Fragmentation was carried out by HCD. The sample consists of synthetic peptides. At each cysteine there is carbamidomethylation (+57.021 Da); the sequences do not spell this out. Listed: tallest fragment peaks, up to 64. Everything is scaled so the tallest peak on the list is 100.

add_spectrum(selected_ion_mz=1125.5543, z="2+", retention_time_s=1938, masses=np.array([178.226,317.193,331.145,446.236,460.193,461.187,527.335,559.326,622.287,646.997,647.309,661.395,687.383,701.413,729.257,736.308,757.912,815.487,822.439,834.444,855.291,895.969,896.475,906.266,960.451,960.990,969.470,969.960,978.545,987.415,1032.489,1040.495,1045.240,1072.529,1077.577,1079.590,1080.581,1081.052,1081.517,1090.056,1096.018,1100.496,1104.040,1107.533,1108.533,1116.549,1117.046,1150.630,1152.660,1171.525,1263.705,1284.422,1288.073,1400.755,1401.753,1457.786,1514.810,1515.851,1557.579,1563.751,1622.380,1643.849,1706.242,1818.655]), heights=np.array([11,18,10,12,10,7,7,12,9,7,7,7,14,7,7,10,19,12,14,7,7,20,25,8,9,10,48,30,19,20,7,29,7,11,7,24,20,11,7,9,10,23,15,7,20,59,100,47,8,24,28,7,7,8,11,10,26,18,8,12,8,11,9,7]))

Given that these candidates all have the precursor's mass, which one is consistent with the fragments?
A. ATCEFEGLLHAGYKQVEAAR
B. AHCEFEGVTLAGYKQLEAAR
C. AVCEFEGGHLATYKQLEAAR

C

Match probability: 99%
Ions assigned: 317.193 (y3), 446.236 (y4), 559.326 (y5), 687.383 (y6), 815.487 (y7), 978.545 (y8), 1079.590 (y9), 1150.630 (y10), 1263.705 (y11), 1400.755 (y12), 1457.786 (y13), 1514.810 (y14), 757.912 (y14^2), 1643.849 (y15), 822.439 (y15^2), 895.969 (y16^2), 1040.495 (y18^2), 1090.056 (y19^2), 331.145 (b3), 460.193 (b4), 736.308 (b6), 987.415 (b9), 1100.496 (b10), 1171.525 (b11), 1563.751 (b14), 1081.052 (y19-H2O^2), 1081.517 (y19-NH3^2), 1116.549 (prec-H2O^2), 1117.046 (prec-NH3^2), 896.475 (y16^2 M+1), 1401.753 (y12 M+1)